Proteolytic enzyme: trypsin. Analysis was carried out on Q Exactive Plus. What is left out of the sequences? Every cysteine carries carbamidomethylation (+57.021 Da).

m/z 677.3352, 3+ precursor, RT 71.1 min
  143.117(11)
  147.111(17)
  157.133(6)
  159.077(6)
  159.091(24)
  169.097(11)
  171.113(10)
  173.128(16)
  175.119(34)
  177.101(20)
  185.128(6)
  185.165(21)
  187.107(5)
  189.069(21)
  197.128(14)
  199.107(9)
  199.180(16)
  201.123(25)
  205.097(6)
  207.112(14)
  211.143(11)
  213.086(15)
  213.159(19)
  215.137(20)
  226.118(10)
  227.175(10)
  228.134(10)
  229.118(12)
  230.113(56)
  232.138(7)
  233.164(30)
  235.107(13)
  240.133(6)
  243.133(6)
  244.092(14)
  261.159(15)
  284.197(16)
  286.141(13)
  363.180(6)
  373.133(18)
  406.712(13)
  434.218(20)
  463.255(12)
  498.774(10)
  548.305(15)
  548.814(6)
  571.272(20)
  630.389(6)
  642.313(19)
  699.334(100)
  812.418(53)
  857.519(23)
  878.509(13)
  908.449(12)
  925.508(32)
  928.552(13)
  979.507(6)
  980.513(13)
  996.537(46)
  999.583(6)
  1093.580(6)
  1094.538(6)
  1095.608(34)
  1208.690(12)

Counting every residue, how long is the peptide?
It has 19 residues.

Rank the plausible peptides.
* MGFNDQEIVALLGAHAMGR: 0.99

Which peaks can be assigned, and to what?
  175.119 y1
  232.138 y2
  363.180 y3
  434.218 y4
  571.272 y5
  286.141 y5 2+
  642.313 y6
  699.334 y7
  812.418 y8
  406.712 y8 2+
  925.508 y9
  463.255 y9 2+
  996.537 y10
  498.774 y10 2+
  1095.608 y11
  548.305 y11 2+
  1208.690 y12
  189.069 b2
  979.507 y10-NH3
  143.117 internal VA-CO
  157.133 internal AL-CO
  171.113 internal VA
  177.101 internal GF-CO
  185.128 internal AL
  185.165 internal IV-CO
  199.180 internal LL-CO
  205.097 internal GF
  213.159 internal IV
  215.137 internal EI-CO
  227.175 internal LL
  243.133 internal EI
  244.092 internal DQ
  284.197 internal IVA
  373.133 internal DQE

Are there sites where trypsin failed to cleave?
No, none.

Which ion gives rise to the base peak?
m/z 699.334 is labelled y7, which refers to the last 7 residues (GAHAMGR), charge 1+.

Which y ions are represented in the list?
y1, y2, y3, y4, y5, y6, y7, y8, y9, y10, y11 and y12.

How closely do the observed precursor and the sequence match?
Using the theoretical m/z of 677.3364, one obtains an error of -1.8 ppm.